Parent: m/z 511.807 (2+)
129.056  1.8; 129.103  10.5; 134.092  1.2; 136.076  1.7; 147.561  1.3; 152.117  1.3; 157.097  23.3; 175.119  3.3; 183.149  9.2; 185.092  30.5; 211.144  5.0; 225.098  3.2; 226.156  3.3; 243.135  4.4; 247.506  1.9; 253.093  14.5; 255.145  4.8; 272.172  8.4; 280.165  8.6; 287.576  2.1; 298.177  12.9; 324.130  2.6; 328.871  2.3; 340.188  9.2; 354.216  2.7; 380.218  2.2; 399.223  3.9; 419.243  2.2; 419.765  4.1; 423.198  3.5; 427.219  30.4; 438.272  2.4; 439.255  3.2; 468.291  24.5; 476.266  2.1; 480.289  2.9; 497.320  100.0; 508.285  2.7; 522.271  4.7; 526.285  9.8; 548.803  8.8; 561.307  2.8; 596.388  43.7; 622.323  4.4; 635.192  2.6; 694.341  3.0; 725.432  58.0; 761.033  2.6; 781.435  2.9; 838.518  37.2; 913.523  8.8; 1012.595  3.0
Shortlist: {"SPLEVPKPR": 0.90}
Modifications: none
Chemical formula: C46H79N13O13
Intensity explained: 81%
Cleavages seen: 7 of 8
Species: Homo sapiens
Precursor neutral mass: 1021.599 Da
Explained peaks: 497.32 [y4] | 725.43 [y6] | 596.39 [y5] | 838.52 [y7] | 185.09 [b2] | 427.22 [b4] | 468.29 [y8(2+)] | 157.10 [a2] | 298.18 [b3] | 526.29 [b5] | 183.15 [internal PL-CO] | 340.19 [internal PLE] | 280.17 [b3-H2O] | 272.17 [y2] | 211.14 [internal PL] | 255.15 [y2-NH3] | 243.14 [internal LE] | 419.77 [y7(2+)] | 399.22 [a4] | 175.12 [y1] | 226.16 [internal PK] | 439.26 [internal PLEV] | 480.29 [y4-NH3] | 354.22 [y6-H2O(2+)]

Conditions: Taxon: Homo sapiens. Fragmented by HCD.